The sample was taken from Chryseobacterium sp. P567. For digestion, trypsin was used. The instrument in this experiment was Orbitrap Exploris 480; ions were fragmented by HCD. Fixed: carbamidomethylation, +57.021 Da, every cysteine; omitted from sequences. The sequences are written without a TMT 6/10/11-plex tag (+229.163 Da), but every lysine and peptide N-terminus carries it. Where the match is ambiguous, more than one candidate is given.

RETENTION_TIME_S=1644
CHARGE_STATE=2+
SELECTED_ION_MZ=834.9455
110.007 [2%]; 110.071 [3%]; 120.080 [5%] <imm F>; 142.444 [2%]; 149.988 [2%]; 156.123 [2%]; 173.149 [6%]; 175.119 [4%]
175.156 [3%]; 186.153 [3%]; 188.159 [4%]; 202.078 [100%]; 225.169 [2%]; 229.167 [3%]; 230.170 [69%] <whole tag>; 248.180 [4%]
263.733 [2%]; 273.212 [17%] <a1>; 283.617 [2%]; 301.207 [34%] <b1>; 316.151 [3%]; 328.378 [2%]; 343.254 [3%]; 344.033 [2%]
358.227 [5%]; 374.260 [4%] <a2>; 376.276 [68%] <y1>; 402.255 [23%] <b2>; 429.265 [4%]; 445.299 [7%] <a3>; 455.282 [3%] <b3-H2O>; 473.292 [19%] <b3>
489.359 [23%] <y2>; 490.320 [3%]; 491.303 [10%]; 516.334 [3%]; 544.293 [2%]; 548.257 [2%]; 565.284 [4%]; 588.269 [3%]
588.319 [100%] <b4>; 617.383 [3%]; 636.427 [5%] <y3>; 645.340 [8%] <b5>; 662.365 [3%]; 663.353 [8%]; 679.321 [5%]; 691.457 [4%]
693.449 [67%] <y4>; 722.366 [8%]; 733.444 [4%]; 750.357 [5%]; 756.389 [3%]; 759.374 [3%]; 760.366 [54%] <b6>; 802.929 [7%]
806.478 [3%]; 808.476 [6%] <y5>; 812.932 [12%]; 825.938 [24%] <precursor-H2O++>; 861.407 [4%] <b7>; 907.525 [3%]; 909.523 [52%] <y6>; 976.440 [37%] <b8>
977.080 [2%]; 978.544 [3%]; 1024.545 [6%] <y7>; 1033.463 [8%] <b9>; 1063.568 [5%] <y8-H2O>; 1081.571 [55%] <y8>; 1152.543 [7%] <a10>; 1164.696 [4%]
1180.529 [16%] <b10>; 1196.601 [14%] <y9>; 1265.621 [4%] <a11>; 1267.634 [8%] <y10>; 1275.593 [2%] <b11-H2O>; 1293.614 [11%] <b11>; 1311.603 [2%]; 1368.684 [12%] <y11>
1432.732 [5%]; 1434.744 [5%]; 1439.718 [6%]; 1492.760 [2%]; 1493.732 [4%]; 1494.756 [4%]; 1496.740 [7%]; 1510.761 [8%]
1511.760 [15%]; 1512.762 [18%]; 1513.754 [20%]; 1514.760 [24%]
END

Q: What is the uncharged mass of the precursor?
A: The expression (m/z − 1.00728) × 2 evaluates to 1667.876 Da.

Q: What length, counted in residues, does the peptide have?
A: Its length is 12 residues.

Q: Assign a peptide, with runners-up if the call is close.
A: ATAN[+0.9840]GN[+0.9840]TDGFIK
Conf.: near certain
Close rivals: none in contention

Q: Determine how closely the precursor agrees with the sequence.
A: That is an error of -0.5 ppm, since the calculated m/z is 834.9459.